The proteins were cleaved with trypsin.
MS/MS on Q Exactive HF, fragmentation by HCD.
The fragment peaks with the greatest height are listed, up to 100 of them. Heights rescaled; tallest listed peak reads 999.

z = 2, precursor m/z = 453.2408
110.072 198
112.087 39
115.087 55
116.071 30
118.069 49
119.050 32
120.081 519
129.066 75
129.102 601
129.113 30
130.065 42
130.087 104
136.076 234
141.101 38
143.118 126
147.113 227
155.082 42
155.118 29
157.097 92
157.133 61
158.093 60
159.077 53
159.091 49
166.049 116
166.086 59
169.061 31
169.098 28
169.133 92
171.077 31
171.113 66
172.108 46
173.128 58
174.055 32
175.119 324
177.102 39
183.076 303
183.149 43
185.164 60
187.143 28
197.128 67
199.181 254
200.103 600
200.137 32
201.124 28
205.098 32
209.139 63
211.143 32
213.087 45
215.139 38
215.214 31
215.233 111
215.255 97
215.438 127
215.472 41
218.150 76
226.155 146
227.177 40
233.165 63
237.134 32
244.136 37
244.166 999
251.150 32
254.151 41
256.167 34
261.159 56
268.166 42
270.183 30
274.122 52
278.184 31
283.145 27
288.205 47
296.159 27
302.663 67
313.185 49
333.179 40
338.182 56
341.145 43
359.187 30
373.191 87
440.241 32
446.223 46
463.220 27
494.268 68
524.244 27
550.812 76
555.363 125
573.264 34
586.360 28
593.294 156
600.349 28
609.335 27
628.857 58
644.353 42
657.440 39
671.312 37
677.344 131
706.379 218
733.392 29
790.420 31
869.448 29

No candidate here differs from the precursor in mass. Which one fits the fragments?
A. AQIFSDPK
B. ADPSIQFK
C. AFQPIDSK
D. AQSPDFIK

Answer A: AQIFSDPK. The counts of b and y ions that match are 8 for A, 2 for B, 1 for C and 3 for D.

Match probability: 0.99
Peak labels:
120.081,Imm-F
129.102,y(1)-H2O
130.087,y(1)-NH3
147.113,y(1)
172.108,a(2)
183.076,b(2)-NH3
200.103,b(2)
226.155,y(2)-H2O
244.166,y(2)
296.159,b(3)-NH3
313.185,b(3)
359.187,y(3)
446.223,y(4)
463.220,int IFSD
593.294,y(5)
706.379,y(6)